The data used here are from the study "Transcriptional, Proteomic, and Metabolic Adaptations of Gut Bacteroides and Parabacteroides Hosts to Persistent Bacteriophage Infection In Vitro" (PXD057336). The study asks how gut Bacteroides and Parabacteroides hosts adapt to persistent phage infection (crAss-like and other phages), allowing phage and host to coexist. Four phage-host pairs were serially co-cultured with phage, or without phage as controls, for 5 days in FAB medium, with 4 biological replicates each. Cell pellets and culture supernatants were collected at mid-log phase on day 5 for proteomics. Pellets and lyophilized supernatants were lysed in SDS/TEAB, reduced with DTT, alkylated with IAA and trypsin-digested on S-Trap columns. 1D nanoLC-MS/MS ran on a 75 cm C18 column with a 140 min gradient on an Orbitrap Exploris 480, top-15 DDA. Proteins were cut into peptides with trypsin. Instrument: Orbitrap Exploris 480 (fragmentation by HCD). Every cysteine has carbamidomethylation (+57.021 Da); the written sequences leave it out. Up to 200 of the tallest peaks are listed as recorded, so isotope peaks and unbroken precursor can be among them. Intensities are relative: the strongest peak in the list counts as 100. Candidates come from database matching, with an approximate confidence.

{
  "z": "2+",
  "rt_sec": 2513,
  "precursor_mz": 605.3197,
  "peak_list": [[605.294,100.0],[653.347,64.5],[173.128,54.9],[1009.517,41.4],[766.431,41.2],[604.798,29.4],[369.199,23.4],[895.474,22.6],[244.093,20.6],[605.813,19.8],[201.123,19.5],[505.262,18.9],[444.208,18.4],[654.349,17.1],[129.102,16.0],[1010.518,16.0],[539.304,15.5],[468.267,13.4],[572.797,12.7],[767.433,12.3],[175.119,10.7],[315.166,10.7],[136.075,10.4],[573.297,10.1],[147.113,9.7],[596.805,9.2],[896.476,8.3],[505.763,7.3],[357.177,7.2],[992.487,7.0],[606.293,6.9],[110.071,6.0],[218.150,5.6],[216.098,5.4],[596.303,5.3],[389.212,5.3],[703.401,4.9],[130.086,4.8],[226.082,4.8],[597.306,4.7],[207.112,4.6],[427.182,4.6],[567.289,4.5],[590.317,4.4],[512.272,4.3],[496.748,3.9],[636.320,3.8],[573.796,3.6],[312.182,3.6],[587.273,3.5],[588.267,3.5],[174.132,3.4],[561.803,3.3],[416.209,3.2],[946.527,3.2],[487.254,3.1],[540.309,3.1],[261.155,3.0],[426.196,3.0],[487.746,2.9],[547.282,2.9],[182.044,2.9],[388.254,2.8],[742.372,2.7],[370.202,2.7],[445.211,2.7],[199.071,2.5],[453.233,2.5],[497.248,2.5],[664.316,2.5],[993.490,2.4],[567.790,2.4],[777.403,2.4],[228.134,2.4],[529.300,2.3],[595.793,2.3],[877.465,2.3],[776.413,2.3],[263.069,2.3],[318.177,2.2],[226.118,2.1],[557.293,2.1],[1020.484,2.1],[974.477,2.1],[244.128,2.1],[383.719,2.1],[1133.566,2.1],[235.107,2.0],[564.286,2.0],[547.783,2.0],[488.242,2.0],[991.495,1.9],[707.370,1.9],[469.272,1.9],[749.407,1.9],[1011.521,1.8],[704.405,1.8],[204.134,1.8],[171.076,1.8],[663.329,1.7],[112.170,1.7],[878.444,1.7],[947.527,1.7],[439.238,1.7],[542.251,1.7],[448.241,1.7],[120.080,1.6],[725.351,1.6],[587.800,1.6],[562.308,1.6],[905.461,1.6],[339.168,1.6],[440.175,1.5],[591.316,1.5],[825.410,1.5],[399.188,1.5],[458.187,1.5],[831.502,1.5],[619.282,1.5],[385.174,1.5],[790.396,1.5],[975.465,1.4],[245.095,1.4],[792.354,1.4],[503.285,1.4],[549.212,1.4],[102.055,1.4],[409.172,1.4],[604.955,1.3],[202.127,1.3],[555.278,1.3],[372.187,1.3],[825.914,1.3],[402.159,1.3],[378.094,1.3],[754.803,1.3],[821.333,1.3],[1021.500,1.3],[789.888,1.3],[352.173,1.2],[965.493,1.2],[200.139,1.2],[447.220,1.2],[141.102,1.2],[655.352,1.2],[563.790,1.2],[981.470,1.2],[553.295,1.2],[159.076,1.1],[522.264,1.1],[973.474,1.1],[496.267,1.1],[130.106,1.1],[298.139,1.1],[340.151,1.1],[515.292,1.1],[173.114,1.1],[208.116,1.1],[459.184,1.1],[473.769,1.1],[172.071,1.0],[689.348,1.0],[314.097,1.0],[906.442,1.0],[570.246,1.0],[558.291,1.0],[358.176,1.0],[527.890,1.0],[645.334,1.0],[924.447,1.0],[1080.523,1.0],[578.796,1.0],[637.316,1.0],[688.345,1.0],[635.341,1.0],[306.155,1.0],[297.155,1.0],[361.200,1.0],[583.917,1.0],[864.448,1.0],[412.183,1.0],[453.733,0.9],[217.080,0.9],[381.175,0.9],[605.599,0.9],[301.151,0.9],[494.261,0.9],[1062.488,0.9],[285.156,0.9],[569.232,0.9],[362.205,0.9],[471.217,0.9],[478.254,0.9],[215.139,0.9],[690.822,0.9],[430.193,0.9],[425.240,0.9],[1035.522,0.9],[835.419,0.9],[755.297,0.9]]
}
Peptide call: SLNEINAVGHR 99%
Modified residues: none | Formula: C50H84N18O17 | Monoisotopic mass: 1208.6262 Da | Error: -1.1 ppm | Matched intensity: 56% | Cleavages seen: 9 of 10 | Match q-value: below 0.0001 | Precursor neutral mass: 1208.625 Da | Order not fixed by the main ion series: G9-H10
Explained peaks: 102.055 is imm. E | 110.071 is imm. H | 173.128 is a2 | 174.132 is a2 iso1 | 175.119 is y1 | 200.139 is int LN-28 | 201.123 is b2 | 202.127 is b2 iso1 | 216.098 is int NE-28 | 226.082 is int NE-18 | 228.134 is int LN | 244.093 is int NE | 245.095 is int NE iso1 | 285.156 is int NAV | 297.155 is b3-18 | 298.139 is b3-17 | 315.166 is b3 | 339.168 is int LNE-18 | 352.173 is y3-17 | 357.177 is int LNE | 369.199 is y3 | 370.202 is y3 iso1 | 383.719 is y7^2 | 426.196 is b4-18 | 427.182 is b4-17 | 439.238 is y8-18^2 | 444.208 is b4 | 445.211 is b4 iso1 | 448.241 is y8^2 | 468.267 is y4 | 469.272 is y4 iso1 | 471.217 is int NEIN | 496.748 is y9-17^2 | 497.248 is y9-17^2 iso1 | 505.262 is y9^2 | 505.763 is y9^2 iso1 | 529.300 is a5 | 539.304 is y5 | 540.309 is y5 iso1 | 553.295 is y10-17^2 | 557.293 is b5 | 561.803 is y10^2 | 562.308 is y10^2 iso1 | 596.805 is precursor-17^2 | 597.306 is precursor-17^2 iso1 | 636.320 is y6-17 | 653.347 is y6 | 654.349 is y6 iso1 | 655.352 is y6 iso2 | 725.351 is b7-17 | 742.372 is b7 | 749.407 is y7-17 | 766.431 is y7 | 767.433 is y7 iso1 | 877.465 is y8-18 | 878.444 is y8-17 | 895.474 is y8 | 896.476 is y8 iso1 | 992.487 is y9-17 | 993.490 is y9-17 iso1 | 1009.517 is y9 | 1010.518 is y9 iso1 | 1011.521 is y9 iso2 | 1035.522 is b10